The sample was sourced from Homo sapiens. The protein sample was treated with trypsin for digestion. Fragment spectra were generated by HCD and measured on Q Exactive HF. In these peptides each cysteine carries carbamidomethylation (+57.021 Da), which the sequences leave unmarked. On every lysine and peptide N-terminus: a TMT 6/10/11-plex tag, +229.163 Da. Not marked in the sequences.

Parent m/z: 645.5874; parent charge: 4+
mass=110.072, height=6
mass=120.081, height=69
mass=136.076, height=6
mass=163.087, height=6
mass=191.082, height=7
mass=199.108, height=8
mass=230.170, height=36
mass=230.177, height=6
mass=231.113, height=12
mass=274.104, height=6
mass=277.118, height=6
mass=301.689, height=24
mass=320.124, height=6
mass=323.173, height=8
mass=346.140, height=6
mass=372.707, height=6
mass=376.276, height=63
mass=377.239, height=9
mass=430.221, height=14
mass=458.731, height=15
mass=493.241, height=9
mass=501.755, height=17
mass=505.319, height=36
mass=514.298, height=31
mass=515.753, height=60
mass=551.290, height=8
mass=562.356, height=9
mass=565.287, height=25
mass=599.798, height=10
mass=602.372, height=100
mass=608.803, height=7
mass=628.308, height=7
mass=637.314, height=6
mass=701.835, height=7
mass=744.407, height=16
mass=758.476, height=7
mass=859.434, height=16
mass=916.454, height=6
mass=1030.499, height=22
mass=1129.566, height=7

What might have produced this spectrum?
FHMVDGNVSGEFTDLVPEK
Assignment confidence: 0.99

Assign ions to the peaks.
imm. H at 110.072 | imm. F at 120.081 | tag ion at 230.170 | int(SGE) at 274.104 | int(EF) at 277.118 | y3^2+ at 301.689 | b3^2+ at 323.173 | b4^2+ at 372.707 | y1 at 376.276 | b1 at 377.239 | b5^2+ at 430.221 | b6^2+ at 458.731 | y2 at 505.319 | b2 at 514.298 | b7^2+ at 515.753 | b8^2+ at 565.287 | b9-H2O^2+ at 599.798 | y3 at 602.372 | b9^2+ at 608.803 | b10-H2O^2+ at 628.308 | b10^2+ at 637.314 | b11^2+ at 701.835 | b4 at 744.407 | b5 at 859.434 | b6 at 916.454 | b7 at 1030.499 | b8 at 1129.566

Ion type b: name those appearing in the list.
b1, b2, b3, b4, b5, b6, b7, b8, b9, b10 and b11.

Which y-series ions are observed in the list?
y1, y2 and y3.